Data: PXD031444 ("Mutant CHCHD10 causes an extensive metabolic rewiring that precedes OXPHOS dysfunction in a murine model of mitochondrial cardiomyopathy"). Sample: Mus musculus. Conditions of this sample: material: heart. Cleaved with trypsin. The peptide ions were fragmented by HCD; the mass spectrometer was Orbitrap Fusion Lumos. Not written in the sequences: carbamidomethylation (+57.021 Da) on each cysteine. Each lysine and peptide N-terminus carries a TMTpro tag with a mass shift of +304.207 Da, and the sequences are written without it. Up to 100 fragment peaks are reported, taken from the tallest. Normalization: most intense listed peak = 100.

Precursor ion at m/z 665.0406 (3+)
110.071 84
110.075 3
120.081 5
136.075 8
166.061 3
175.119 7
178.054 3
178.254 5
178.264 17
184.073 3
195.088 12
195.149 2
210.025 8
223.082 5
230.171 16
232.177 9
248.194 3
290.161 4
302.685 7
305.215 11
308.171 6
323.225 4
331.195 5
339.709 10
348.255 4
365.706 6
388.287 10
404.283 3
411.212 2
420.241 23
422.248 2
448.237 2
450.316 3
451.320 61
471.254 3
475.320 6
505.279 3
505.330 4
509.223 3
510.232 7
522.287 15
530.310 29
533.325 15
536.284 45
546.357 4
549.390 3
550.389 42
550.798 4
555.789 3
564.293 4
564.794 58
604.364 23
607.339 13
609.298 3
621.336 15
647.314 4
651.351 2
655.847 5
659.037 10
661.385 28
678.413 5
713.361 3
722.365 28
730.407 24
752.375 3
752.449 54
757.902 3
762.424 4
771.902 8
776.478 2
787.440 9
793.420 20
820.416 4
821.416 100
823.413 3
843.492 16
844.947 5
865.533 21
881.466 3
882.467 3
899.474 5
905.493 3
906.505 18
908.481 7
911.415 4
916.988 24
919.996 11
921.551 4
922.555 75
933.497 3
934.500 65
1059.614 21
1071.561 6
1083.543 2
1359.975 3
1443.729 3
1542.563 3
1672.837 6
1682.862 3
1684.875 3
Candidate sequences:
1. DLAGCIHGLSN(deam)VK (prob. 0.99)
Formula: C74[13C]14H147N19[15N]4O26S
Error: +2.0 ppm
Cleavages seen: 11 of 12
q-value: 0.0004
Protein: Isocitrate dehydrogenase [NADP], mitochondrial (Idh2, P54071)
Species: Mus musculus
Neutral mass: 1992.100 Da
Order not shown by the fragments: S10-N11
Peak assignments: b5 at 821.416, imm. H at 110.071, y6 at 922.555, b6 at 934.500, y1 at 451.320, b8 2+ at 564.794, y4 at 752.449, b7 2+ at 536.284, y2 at 550.389, y7 2+ at 530.310, b4 at 661.385, b11 2+ at 722.365, b3 at 604.364, b1 at 420.241, y5 at 865.533, y7 at 1059.614, a5 at 793.420, a6 at 906.505, b2 at 533.325, b9 2+ at 621.336, internal-HG at 195.088, cleaved tag at 305.215, prec-H2O 3+ at 659.037, y12 2+ at 787.440, b12 2+ at 771.902, b7 at 1071.561, internal-IHG at 308.171, b10-H2O 2+ at 655.847, a2 at 505.330, b11-H2O 2+ at 713.361, b8-H2O 2+ at 555.789, b11 at 1443.729